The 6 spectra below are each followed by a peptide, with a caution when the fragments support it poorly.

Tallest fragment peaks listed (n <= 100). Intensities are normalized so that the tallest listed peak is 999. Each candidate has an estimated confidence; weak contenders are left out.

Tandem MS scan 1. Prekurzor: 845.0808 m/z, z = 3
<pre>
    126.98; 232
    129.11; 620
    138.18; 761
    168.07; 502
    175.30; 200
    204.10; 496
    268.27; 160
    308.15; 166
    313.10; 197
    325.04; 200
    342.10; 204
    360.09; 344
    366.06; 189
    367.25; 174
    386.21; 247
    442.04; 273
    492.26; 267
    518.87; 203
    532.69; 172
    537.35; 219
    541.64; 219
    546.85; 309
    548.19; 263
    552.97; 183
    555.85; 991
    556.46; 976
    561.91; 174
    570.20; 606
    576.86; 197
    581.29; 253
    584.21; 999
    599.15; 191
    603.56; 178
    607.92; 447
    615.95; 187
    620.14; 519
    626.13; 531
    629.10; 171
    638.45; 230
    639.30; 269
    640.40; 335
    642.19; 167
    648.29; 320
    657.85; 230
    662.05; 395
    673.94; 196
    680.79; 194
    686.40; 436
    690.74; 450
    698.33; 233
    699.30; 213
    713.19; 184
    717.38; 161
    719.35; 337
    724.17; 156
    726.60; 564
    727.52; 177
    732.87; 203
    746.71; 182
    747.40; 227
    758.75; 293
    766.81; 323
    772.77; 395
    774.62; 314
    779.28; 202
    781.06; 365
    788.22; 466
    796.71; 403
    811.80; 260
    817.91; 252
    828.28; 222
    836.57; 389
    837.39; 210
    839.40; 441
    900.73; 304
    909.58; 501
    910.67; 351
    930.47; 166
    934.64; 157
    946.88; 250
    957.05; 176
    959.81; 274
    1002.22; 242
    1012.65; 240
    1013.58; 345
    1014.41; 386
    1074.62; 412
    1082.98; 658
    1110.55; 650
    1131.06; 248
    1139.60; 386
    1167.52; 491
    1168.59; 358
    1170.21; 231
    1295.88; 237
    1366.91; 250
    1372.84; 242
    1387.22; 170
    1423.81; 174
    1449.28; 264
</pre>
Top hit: GDTGAKGEP[Oxidation]GPVGVQGPP[Oxidation]GPAGEEGKR
How sure: 65%
Other candidates: none
Matched peaks:
555.85 → y(11)^2
1110.55 → y(11)
570.20 → b(13)^2
726.60 → y(15)^2
620.14 → b(14)^2
909.58 → y(19)^2
1167.52 → y(12)
839.40 → prec-H2O^3
1139.60 → b(13)
1168.59 → y(12) isotope
1013.58 → y(10)
360.09 → y(3)
648.29 → y(13)^2
492.26 → b(11)^2
1131.06 → y(24)^2
698.33 → b(8)-H2O or y(14)^2
175.30 → y(1)
313.10 → b(4)-H2O
1423.81 → b(16)

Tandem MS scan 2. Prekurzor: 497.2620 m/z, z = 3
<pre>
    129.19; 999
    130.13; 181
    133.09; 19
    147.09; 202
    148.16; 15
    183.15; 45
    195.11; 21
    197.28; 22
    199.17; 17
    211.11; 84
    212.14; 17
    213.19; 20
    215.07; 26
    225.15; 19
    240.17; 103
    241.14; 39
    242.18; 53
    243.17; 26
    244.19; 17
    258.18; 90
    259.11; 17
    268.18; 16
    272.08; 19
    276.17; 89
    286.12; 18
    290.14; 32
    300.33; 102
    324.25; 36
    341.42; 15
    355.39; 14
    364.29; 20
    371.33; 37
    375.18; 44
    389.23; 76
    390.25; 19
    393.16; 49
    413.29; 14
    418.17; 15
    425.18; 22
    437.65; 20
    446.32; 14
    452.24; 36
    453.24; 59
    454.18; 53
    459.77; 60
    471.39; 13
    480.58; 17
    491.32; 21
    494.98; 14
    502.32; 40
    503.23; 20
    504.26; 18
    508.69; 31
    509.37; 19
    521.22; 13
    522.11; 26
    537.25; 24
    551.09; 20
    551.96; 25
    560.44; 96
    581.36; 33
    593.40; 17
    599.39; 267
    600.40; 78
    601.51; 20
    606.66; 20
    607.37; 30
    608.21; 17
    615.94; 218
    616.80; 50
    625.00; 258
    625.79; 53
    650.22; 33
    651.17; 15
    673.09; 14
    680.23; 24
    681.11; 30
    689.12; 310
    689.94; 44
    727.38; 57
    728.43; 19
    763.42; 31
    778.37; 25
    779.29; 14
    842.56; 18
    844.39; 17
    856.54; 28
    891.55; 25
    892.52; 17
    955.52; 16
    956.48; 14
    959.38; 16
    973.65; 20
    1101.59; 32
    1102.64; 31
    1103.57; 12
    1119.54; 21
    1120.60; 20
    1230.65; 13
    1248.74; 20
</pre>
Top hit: QLM[Oxidation]AQQ[Deamidated]ELDRIK
How sure: 25%
Other candidates: GGSDGC[Carbamidomethyl]KTPKLIEK (confidence 15%); QLM[Oxidation]AQ[Deamidated]QELDRIK (confidence 15%)
Matched peaks (best match):
129.19 → y(1)-H2O
625.00 → y(10)^2
615.94 → b(10)^2 or y(10)-H2O^2
147.09 → y(1)
389.23 → b(3)
1101.59 → y(9)
1248.74 → y(10)
390.25 → b(3) isotope

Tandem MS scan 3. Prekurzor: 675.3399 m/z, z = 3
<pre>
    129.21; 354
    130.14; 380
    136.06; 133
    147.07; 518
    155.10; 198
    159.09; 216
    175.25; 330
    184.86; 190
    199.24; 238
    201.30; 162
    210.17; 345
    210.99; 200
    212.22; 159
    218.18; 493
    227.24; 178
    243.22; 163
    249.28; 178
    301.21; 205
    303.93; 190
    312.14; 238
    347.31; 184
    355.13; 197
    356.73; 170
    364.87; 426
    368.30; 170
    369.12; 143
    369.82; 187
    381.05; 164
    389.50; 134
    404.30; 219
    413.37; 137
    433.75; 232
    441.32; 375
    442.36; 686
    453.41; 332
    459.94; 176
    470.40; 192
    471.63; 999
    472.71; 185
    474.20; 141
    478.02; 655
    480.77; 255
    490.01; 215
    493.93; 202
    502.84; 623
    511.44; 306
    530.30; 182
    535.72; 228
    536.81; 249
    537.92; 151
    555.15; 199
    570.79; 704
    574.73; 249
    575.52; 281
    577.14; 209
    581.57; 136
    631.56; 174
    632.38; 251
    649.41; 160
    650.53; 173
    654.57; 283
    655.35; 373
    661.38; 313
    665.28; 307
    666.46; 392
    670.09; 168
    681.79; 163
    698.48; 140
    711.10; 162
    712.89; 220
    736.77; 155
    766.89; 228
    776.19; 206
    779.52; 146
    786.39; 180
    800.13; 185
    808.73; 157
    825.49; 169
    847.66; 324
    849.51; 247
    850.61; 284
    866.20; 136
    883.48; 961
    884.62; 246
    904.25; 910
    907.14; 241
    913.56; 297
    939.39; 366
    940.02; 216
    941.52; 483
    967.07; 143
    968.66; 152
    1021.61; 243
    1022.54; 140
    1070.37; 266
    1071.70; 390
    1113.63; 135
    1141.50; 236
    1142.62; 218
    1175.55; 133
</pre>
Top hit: SPLRQETQ[Deamidated]EAPGPREEAK
How sure: 65%
Other candidates: SPLRQ[Deamidated]ETQEAPGPREEAK (confidence 30%)
Taxon: Homo sapiens
Matched peaks (best match):
471.63 → b(8)^2
883.48 → y(8)
904.25 → b(16)^2
442.36 → y(8)^2
478.02 → y(9)^2
147.07 → y(1)
218.18 → y(2)
941.52 → b(8)
939.39 → b(17)^2
129.21 → y(1)-H2O
632.38 → y(5)
884.62 → y(8) isotope
1141.50 → b(10)
535.72 → b(9)^2
347.31 → y(3)
786.39 → y(7)

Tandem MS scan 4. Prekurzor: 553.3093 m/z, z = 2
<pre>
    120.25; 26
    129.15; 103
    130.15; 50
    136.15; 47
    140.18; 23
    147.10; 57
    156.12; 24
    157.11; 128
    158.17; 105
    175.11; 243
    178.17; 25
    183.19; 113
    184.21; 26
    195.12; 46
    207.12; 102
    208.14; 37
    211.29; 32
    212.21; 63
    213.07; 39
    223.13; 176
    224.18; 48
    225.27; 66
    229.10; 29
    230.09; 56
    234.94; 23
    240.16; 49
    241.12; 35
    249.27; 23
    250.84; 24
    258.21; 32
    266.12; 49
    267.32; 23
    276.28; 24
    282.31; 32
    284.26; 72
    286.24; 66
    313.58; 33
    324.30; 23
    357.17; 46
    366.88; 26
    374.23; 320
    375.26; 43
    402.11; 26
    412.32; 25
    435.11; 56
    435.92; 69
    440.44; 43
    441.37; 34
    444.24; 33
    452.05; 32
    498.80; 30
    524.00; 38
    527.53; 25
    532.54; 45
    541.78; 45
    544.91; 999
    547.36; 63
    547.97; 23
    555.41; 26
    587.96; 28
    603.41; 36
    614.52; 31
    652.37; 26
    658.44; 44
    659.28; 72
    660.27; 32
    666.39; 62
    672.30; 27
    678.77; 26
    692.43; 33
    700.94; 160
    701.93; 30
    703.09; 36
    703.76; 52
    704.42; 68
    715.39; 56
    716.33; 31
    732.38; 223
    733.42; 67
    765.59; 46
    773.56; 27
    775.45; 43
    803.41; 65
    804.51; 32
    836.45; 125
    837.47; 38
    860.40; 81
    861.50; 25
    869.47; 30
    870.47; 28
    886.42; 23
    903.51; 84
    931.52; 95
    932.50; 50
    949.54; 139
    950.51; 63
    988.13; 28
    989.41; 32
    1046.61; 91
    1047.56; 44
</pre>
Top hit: RLAVYQ[Deamidated]AGAR
How sure: 99%
Other candidates: none
Modifications: deamidation on Q6
Chemical formula: C48H80N16O14
Theoretical neutral mass: 1104.6040 Da
Share of listed intensity explained: 34%
Taxon: Homo sapiens
Matched peaks:
374.23 → y(4)
175.11 → y(1)
732.38 → b(6)
949.54 → y(9)
157.11 → y(1)-H2O
836.45 → y(8)
129.15 → a(1)
931.52 → b(9)
903.51 → a(9)
860.40 → b(8)
733.42 → b(6) isotope
803.41 → b(7)
950.51 → y(9) isotope
666.39 → y(6)
715.39 → b(6)-NH3
136.15 → Y immonium
357.17 → y(4)-NH3
375.26 → y(4) isotope
837.47 → y(8) isotope
603.41 → b(5)
804.51 → b(7) isotope
716.33 → b(6)-NH3 isotope
229.10 → y(2)-NH3
412.32 → a(4)
861.50 → b(8) isotope
324.30 → b(3)-NH3

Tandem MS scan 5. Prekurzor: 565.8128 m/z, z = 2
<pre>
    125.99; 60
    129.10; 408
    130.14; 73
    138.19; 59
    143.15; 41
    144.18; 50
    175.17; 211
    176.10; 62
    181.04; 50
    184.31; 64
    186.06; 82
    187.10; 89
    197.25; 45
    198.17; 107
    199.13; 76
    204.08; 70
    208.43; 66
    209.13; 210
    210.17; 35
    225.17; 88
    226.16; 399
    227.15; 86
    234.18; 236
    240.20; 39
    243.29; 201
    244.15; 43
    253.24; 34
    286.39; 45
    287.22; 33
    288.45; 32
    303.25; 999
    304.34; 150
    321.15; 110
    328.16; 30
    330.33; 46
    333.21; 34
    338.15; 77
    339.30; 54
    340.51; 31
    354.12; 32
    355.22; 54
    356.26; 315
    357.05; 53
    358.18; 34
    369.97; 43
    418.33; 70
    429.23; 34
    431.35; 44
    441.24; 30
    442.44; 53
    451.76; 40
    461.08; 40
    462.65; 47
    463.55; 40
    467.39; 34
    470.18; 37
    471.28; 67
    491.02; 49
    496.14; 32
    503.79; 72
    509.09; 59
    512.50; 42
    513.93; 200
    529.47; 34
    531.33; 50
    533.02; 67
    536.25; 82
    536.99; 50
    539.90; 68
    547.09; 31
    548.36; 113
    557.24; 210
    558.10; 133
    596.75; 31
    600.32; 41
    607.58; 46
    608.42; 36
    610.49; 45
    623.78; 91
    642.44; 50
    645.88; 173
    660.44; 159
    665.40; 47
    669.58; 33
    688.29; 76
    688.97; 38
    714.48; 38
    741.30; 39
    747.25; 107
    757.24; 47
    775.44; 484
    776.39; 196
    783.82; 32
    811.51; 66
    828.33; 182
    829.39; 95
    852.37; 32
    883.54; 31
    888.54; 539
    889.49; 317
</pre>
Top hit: NKLDELN[Deamidated]KR
How sure: 99%
Other candidates: none
Modifications: deamidation on N7
Chemical formula: C47H83N15O17
Theoretical neutral mass: 1129.6091 Da
Share of listed intensity explained: 45%
Taxon: Homo sapiens
Matched peaks:
303.25 → y(2)
888.54 → y(7)
775.44 → y(6)
226.16 → b(2)-NH3
889.49 → y(7) isotope
356.26 → b(3)
175.17 → y(1)
243.29 → b(2)
776.39 → y(6) isotope
828.33 → b(7)
660.44 → y(5)
829.39 → b(7) isotope
225.17 → b(2)-H2O
418.33 → y(3)
471.28 → b(4)
811.51 → b(7)-NH3
531.33 → y(4)
642.44 → y(5)-H2O
600.32 → b(5)

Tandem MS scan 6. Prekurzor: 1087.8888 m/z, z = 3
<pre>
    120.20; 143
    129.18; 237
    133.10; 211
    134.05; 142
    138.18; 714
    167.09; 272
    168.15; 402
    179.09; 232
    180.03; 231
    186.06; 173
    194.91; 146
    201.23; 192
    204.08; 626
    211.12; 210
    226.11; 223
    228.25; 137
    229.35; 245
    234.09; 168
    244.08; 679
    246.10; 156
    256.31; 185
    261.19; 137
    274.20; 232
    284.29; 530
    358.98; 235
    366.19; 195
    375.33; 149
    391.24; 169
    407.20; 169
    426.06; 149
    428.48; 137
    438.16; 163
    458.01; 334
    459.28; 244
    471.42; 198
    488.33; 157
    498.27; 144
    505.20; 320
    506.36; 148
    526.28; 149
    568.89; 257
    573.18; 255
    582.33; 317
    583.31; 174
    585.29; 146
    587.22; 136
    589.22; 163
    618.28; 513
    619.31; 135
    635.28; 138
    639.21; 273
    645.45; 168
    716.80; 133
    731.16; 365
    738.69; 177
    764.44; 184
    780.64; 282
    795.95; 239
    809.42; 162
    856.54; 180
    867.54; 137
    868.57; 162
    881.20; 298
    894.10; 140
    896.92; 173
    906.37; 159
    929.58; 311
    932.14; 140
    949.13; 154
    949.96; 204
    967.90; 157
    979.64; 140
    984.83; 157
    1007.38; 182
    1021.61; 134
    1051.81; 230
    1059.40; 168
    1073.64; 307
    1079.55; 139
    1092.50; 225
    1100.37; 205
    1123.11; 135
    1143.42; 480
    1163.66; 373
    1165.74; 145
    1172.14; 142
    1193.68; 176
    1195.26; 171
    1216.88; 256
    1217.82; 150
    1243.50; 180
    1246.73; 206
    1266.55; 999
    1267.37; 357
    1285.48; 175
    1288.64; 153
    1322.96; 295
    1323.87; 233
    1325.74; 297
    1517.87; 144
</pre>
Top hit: DQFNLIVFSTEATQWRPSLVPASAENVNK
How sure: 90%
Other candidates: none
Modifications: none
Chemical formula: C146H225N39O46
Theoretical neutral mass: 3260.6466 Da
Share of listed intensity explained: 23%
Matched peaks:
1266.55 → y(23)^2
244.08 → b(2)
618.28 → b(5)
1143.42 → y(21)^2
505.20 → b(4)
929.58 → y(9)
1325.74 → y(13)
1322.96 → y(24)^2
1216.88 → y(22)^2
226.11 → b(2)-H2O
391.24 → b(3)
984.83 → y(18)^2
949.13 → y(17)^2
585.29 → y(5)-H2O
120.20 → F immonium
261.19 → y(2)
619.31 → b(5) isotope

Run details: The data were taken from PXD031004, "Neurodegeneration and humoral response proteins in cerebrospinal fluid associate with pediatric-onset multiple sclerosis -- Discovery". The biological source of the sample is Homo sapiens. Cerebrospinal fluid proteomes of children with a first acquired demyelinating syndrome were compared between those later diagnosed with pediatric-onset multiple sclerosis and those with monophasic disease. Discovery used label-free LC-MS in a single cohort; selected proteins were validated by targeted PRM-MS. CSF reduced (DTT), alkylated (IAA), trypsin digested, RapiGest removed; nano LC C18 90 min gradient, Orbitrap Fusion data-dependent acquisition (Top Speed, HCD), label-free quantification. Digest: trypsin. The measurements were made on Orbitrap Fusion. MS2 resolution: low (0.5 m/z tolerance).